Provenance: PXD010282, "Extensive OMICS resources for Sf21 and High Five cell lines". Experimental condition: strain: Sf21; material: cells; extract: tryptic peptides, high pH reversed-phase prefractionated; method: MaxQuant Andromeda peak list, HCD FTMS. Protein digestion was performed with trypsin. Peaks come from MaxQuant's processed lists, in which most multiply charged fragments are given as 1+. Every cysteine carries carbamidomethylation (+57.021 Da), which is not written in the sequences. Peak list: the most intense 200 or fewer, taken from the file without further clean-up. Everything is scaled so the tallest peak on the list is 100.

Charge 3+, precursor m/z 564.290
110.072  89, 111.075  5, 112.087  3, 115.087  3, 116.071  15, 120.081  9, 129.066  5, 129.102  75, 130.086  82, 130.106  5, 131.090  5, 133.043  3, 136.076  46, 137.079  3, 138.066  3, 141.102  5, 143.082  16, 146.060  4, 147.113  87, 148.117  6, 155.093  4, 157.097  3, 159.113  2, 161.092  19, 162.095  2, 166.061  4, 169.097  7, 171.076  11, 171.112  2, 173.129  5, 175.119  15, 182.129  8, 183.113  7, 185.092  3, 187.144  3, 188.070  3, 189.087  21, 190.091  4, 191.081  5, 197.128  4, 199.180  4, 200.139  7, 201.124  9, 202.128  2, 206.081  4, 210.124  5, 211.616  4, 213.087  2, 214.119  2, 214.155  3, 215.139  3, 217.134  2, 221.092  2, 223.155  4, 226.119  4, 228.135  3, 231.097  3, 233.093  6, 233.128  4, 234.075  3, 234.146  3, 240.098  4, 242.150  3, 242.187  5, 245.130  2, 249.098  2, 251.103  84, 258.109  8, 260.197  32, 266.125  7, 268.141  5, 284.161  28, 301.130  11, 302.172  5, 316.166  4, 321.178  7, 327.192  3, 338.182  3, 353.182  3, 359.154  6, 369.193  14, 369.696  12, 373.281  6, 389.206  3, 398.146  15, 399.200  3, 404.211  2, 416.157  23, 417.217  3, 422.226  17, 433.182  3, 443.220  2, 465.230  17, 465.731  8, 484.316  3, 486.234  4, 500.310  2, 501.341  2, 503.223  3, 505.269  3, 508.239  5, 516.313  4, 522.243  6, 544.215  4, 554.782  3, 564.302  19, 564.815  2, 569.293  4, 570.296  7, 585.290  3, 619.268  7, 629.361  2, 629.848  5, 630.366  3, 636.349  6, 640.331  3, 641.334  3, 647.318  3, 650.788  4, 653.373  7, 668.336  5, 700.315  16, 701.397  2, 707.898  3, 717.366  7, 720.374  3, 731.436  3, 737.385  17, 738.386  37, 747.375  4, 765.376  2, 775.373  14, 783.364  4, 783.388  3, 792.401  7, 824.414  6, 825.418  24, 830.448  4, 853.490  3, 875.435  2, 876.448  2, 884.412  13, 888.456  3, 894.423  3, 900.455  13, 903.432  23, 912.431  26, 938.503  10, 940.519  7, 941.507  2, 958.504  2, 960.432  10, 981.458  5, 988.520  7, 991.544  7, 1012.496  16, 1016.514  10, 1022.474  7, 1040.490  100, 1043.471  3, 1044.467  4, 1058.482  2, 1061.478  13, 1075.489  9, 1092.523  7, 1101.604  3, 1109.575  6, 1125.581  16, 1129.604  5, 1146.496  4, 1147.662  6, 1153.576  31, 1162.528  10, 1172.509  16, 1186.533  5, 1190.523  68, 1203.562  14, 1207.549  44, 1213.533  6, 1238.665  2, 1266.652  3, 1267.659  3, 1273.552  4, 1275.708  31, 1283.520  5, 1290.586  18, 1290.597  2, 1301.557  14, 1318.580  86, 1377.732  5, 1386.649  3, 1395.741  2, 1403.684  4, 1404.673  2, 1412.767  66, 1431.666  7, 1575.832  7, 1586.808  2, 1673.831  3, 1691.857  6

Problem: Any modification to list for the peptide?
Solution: None to report.

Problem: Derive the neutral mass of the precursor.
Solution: With 1.00728 as the proton mass, (m/z − 1.00728) × 3 = 1689.848 Da.

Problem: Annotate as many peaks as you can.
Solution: 147.113 (y(1)+ +K) | 260.197 (y(2)+ +L) | 373.281 (y(3)+ +L) | 187.144 (y(3)++) | 501.341 (y(4)+ +Q) | 731.436 (y(6)+ +TE) | 991.544 (y(8)+ +PY) | 1275.708 (y(10)+ +QR) | 1412.767 (y(11)+ +H) | 1575.832 (y(12)+ +Y) | 416.157 (b(3)+ +DYH) | 544.215 (b(4)+ +Q) | 700.315 (b(5)+ +R) | 960.432 (b(7)+ +PY) | 1061.478 (b(8)+ +T) | 1190.523 (b(9)+ +E) | 1318.580 (b(10)+ +Q) | 1431.666 (b(11)+ +L) | 129.102 (y(1)-H2O+) | 130.086 (y(1)-NH3+) | 242.187 (y(2)-H2O+) | 484.316 (y(4)-NH3+) | 629.848 (y(10)-NH3++) | 1395.741 (y(11)-NH3+) | 398.146 (b(3)-H2O+) | 1043.471 (b(8)-H2O+) | 522.243 (b(8)-H2O++) | 1172.509 (b(9)-H2O+) | 1301.557 (b(10)-NH3+) | 650.788 (b(10)-H2O++) | 251.103 (a(2)+) | 1162.528 (a(9)+) | 1290.586 (a(10)+) | 213.087 (int. TE-H2O) | 214.155 (int. QL-CO) | 231.097 (int. TE) | 240.098 (int. EQ-H2O) | 242.150 (int. QL) | 258.109 (int. EQ) | 266.125 (int. HQ) | 301.130 (int. YH) | 359.154 (int. TEQ) | 422.226 (int. HQR) | 585.290 (int. YHQR) | 619.268 (int. PYTEQ) | 110.072 (immonium H) | 112.087 (immonium R-NH3) | 136.076 (immonium Y) | 111.075 (immonium H M+1) | 130.106 (y(1)-H2O+ M+1) | 131.090 (y(1)-NH3+ M+1) | 137.079 (immonium Y M+1) | 148.117 (y(1)+ M+1)

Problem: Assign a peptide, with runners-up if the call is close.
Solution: DYHQRPYTEQLLK [0.99]

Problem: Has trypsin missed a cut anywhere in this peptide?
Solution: None present.

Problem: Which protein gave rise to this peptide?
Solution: non-specific serine/threonine protein kinase (LOC118262253, A0A9R0DU80, Spodoptera frugiperda), residues 276 to 288; it is shared, with other genes numbering 2.